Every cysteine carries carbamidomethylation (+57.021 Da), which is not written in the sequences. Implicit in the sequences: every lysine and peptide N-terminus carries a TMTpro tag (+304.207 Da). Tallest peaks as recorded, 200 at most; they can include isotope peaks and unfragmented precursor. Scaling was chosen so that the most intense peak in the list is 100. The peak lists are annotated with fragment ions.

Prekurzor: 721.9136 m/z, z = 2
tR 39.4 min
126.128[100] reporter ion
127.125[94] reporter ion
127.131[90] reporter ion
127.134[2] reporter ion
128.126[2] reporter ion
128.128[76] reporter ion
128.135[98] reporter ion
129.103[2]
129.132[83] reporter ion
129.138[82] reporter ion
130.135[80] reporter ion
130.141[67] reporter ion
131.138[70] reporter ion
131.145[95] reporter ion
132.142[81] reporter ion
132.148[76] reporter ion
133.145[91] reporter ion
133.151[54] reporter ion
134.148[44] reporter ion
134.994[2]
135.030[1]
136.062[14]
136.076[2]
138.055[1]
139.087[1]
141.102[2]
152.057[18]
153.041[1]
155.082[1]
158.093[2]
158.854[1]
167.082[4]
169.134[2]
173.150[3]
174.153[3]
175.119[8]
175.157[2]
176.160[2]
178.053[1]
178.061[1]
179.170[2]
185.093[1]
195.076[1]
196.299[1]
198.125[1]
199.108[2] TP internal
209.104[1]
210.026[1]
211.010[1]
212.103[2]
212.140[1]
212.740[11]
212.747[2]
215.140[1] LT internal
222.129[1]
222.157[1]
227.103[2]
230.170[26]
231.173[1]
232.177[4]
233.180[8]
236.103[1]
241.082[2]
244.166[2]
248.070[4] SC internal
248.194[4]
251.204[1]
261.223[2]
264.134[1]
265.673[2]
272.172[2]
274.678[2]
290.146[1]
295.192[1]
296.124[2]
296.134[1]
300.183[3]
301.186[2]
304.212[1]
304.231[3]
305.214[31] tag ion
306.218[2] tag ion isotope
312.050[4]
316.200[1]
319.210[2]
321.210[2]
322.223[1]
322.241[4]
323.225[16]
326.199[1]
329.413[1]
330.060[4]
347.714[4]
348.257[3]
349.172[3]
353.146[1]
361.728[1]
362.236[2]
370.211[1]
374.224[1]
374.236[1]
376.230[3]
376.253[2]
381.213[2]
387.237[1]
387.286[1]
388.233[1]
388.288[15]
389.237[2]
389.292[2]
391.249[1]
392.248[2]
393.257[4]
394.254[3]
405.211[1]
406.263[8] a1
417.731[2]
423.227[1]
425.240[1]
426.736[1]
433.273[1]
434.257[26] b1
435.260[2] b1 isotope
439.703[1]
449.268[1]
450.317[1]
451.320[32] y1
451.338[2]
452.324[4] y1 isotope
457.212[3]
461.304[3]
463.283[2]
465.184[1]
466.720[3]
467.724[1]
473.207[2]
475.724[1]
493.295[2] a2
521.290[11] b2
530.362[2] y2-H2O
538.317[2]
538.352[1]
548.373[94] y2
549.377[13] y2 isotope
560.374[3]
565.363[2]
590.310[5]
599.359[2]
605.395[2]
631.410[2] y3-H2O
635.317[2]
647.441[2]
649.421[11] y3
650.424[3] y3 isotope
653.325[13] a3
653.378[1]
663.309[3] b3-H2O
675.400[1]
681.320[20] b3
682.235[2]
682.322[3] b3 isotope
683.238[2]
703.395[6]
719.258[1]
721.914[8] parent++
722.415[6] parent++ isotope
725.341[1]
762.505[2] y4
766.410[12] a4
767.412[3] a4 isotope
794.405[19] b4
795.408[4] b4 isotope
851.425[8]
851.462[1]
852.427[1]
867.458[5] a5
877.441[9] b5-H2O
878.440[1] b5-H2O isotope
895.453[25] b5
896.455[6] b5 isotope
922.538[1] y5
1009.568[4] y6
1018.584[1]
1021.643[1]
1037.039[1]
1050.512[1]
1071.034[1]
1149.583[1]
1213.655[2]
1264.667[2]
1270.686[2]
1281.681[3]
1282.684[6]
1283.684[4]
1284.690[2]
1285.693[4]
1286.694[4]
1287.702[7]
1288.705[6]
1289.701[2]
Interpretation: ESCLTPK
Confidence in the match: 0.99
Formula: C50[13C]14H109N11[15N]4O19S; Theoretical neutral mass: 1441.8096 Da; Precursor mass error: +2.1 ppm; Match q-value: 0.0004; Protein: Albumin (Alb, P07724); Residues: 199-205; Taxon: Mus musculus; Precursor neutral mass: 1441.813 Da

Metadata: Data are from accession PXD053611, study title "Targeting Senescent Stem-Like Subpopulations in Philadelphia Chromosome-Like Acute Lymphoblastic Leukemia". In terms of species, the sample is from Mus musculus. Experimental condition: run type: fraction series; material: leukemia cells from xenograft; health: CRLF2-rearranged Ph-like B-cell acute lymphoblastic leukemia; treatment: ruxolitinib in vivo; extract: TiO2 phosphopeptide enrichment; mixed channels: ruxolitinib 0, 3, 7, 28, 56 days in two xenograft models; fraction: 16. Proteins were proteolysed with trypsin. Instrument and fragmentation method: Q Exactive HF, HCD.